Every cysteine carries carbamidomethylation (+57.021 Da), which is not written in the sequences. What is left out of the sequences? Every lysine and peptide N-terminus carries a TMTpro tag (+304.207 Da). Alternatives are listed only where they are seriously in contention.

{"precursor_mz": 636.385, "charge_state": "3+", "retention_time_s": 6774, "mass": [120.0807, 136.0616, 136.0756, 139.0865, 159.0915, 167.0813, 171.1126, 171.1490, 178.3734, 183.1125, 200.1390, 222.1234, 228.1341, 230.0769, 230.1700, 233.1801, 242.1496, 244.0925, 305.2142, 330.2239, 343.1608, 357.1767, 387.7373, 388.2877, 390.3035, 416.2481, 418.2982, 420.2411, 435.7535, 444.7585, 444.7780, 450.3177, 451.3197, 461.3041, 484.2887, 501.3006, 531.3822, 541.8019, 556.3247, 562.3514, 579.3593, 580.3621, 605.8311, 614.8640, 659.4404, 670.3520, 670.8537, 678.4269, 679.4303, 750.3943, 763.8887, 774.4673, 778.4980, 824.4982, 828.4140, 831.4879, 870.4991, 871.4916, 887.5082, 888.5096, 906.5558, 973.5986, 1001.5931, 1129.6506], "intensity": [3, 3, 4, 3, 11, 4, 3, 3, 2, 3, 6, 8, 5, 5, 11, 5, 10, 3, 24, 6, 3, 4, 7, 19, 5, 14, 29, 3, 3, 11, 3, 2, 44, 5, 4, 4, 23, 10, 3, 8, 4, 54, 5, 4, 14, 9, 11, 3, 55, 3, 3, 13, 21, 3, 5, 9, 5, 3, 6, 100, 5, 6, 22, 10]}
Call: ILQDGGLQVVEK, 99%
Mods: only the fixed ones
Monoisotopic mass: 1906.1385 Da
Explained intensity: 70%
Backbone bonds with an ion: 11 of 11
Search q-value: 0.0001
Protein's organism: Mus musculus
Neutral mass: 1906.133 Da
Residues whose order the peaks leave open: none
Peak annotations:
451.3197,y1 +K
580.3621,y2 +E
679.4303,y3 +V
778.4980,y4 +V
906.5558,y5 +Q
418.2982,b1 +I
531.3822,b2 +L
659.4404,b3 +Q
774.4673,b4 +D
831.4879,b5 +G
888.5096,b6 +G
1001.5931,b7 +L
1129.6506,b8 +Q
562.3514,y2-H2O
444.7780,y5-H2O++
870.4991,b6-H2O
871.4916,b6-NH3
390.3035,a1
973.5986,a7
171.1126,int(GL)
200.1390,int(QV-CO)
228.1341,int(QV)
230.0769,int(DGG)
242.1496,int(LQ)
244.0925,int(QD)
343.1608,int(DGGL)
357.1767,int(LQD)
305.2142,whole tag

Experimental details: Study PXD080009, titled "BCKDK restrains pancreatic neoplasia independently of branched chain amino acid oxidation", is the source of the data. Organism: Mus musculus. Peptides were generated by digestion with trypsin. Note that the data were acquired on Orbitrap Fusion Lumos with HCD fragmentation.